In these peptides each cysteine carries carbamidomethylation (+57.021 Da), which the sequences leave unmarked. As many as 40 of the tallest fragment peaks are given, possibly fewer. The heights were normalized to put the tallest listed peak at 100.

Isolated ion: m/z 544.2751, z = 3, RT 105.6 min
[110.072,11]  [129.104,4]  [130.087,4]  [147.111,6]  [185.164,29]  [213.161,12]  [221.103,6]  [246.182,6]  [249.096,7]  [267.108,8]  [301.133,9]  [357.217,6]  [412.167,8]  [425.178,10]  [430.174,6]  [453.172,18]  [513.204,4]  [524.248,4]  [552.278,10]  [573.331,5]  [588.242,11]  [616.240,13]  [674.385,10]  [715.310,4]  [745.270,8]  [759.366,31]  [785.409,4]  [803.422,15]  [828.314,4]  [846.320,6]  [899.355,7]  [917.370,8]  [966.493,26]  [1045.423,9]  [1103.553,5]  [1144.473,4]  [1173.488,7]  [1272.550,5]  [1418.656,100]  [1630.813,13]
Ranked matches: {"IVGEEHYETAQQVK": "very high, 99%"}
PTMs: none
Molecular formula: C71H111N19O25
Error: +2.2 ppm
Bonds covered: 9 of 13
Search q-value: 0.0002
Protein match: ATP synthase subunit beta, chloroplastic (atpB, P19366)
Species: Arabidopsis thaliana
Precursor neutral mass: 1629.803 Da
Residues the ladder does not order: G3-E5, A10-Q12
Explained peaks:
[110.072,11] [immonium H]  [129.104,4] [unassigned]  [130.087,4] [y1-NH3]  [147.111,6] [y1]  [185.164,29] [a2]  [213.161,12] [b2]  [221.103,6] [unassigned]  [246.182,6] [y2]  [249.096,7] [unassigned]  [267.108,8] [internal EH]  [301.133,9] [unassigned]  [357.217,6] [y3-NH3]  [412.167,8] [unassigned]  [425.178,10] [unassigned]  [430.174,6] [internal EHY]  [453.172,18] [internal GEEH]  [513.204,4] [unassigned]  [524.248,4] [unassigned]  [552.278,10] [y9++]  [573.331,5] [y5]  [588.242,11] [unassigned]  [616.240,13] [unassigned]  [674.385,10] [y6]  [715.310,4] [unassigned]  [745.270,8] [unassigned]  [759.366,31] [y13++]  [785.409,4] [y7-H2O]  [803.422,15] [y7]  [828.314,4] [unassigned]  [846.320,6] [unassigned]  [899.355,7] [unassigned]  [917.370,8] [unassigned]  [966.493,26] [y8]  [1045.423,9] [unassigned]  [1103.553,5] [y9]  [1144.473,4] [unassigned]  [1173.488,7] [unassigned]  [1272.550,5] [unassigned]  [1418.656,100] [y12]  [1630.813,13] [precursor]

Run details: organism=Arabidopsis thaliana. The proteins were cleaved with trypsin. Mass spectrometer: TripleTOF 5600.